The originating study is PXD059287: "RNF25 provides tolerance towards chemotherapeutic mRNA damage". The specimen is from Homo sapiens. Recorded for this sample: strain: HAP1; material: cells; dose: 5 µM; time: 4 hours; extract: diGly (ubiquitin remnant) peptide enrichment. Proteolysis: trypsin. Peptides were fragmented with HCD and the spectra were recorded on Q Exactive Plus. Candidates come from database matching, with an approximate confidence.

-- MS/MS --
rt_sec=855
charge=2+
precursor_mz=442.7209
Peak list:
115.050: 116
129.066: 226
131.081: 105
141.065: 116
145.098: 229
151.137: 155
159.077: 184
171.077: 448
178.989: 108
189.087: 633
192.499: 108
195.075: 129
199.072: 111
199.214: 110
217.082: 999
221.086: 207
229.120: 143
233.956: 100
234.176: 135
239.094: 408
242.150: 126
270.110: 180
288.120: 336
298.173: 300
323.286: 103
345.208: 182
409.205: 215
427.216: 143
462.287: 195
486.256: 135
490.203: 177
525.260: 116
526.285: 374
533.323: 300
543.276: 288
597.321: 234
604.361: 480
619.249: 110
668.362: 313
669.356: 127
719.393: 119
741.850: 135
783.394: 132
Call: TDAAVEM(+15.99)K(+4.03)
Estimated probability: 0.99
Next best: nothing close
Calculated mass: 883.4259 Da; Precursor mass error: +1.5 ppm; Matched intensity: 59%; Cleavages seen: 7 of 7; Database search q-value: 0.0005; Species: Homo sapiens
Identified fragments: y1 (151.14), a2 (189.09), b2-H2O (199.07), b2 (217.08), internal VE (229.12), y2-CH4SO (234.18), internal AAV (242.15), b3-H2O (270.11), b3 (288.12), y2 (298.17), y3-H2O (409.21), y3 (427.22), y4-CH4SO (462.29), y4 (526.29), y5-CH4SO (533.32), y5 (597.32), y6-CH4SO (604.36), y6 (668.36), y7-CH4SO (719.39), y7 (783.39)